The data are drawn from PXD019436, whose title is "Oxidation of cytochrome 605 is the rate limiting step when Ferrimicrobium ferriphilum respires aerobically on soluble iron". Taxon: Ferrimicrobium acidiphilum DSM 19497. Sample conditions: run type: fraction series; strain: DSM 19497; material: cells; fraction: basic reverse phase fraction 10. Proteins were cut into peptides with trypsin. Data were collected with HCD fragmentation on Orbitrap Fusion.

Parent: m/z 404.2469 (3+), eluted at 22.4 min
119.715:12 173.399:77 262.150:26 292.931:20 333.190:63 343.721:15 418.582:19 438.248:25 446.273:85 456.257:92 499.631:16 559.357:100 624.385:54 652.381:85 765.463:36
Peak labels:
262.150 y2
333.190 y3
446.273 y4
559.357 y5
456.257 b4
652.381 b6
765.463 b7
438.248 b4-H2O
624.385 a6
Assignment: RPTTPVLIASR, almost certain, 99%
Modified residues: none | Precursor error: -0.4 ppm | Cleavages seen: 5 of 10 | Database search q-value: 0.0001 | From protein: Cobalt-precorrin-3B C(17)-methyltransferase (cbiH, A0A0D8FXZ6) | Protein's organism: Ferrimicrobium acidiphilum | Precursor neutral mass: 1209.719 Da | Order not shown by the fragments: R1-T4, P5-V6, S10-R11